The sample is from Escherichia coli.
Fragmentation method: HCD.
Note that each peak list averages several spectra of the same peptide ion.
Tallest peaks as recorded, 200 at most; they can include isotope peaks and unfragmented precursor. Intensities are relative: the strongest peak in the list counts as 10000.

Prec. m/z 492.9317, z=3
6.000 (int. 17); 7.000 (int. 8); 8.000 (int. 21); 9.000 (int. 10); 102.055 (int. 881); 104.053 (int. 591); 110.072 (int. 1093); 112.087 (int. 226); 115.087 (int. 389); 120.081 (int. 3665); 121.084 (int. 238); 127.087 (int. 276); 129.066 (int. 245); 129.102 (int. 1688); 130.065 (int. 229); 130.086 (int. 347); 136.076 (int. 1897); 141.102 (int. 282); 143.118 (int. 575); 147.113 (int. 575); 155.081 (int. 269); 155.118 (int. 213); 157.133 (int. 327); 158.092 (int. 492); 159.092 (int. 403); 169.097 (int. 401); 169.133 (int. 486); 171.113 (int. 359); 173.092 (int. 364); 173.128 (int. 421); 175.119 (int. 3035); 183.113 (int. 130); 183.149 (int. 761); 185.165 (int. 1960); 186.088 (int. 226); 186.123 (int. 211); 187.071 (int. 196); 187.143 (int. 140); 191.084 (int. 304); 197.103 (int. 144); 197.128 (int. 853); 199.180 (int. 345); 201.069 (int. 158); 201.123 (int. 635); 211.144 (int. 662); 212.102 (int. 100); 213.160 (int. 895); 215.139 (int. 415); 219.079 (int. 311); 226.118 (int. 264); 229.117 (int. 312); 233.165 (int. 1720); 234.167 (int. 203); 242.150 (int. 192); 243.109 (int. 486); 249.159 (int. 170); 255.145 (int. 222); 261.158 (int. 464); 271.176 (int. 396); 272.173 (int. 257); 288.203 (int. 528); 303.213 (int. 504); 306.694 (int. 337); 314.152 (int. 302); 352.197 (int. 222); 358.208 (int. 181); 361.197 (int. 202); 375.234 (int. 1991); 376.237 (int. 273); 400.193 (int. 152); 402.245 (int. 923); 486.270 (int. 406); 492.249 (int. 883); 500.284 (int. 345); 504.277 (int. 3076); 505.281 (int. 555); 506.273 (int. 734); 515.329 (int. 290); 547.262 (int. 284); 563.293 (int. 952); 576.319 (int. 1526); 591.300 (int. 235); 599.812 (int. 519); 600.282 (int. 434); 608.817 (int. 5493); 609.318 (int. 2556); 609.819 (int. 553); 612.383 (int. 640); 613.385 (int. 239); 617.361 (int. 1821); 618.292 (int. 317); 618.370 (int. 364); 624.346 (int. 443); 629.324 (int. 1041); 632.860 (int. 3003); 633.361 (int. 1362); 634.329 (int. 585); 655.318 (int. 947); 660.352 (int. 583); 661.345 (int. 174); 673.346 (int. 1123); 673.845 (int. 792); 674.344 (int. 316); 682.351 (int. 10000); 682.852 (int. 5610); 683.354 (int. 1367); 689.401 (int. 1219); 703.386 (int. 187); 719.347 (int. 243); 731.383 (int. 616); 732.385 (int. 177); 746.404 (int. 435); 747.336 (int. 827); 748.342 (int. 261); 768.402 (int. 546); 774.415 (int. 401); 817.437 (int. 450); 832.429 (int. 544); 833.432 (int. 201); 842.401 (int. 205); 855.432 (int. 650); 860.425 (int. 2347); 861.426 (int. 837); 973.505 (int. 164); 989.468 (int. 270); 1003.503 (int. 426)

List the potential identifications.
{"IFGRGEAEIESIR": 0.99}

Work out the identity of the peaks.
{"175.119": "y1", "288.203": "y2", "375.234": "y3", "504.277": "y4", "617.361": "y5", "746.404": "y6", "817.437": "y7", "1003.503": "y9", "608.817": "y11^2", "682.351": "y12^2", "261.158": "b2", "731.383": "b7", "860.425": "b8", "973.505": "b9", "158.092": "y1-NH3", "271.176": "y2-NH3", "358.208": "y3-NH3", "486.270": "y4-H2O", "599.812": "y11-H2O^2", "673.346": "y12-H2O^2", "233.165": "a2", "703.386": "a7", "832.429": "a8", "173.128": "SI-CO internal", "183.113": "SI-H2O internal", "187.071": "GE internal", "201.123": "SI internal", "361.197": "FGR internal", "400.193": "GRGE internal", "102.055": "Imm-E", "112.087": "Imm-R-NH3", "120.081": "Imm-F", "121.084": "Imm-F 13C", "234.167": "a2 13C", "376.237": "y3 13C", "505.281": "y4 13C", "609.318": "y11^2 13C", "609.819": "y11^2 13C2", "618.370": "y5 13C", "673.845": "y12-H2O^2 13C", "674.344": "y12-H2O^2 13C2", "682.852": "y12^2 13C", "683.354": "y12^2 13C2", "732.385": "b7 13C", "833.432": "a8 13C", "861.426": "b8 13C"}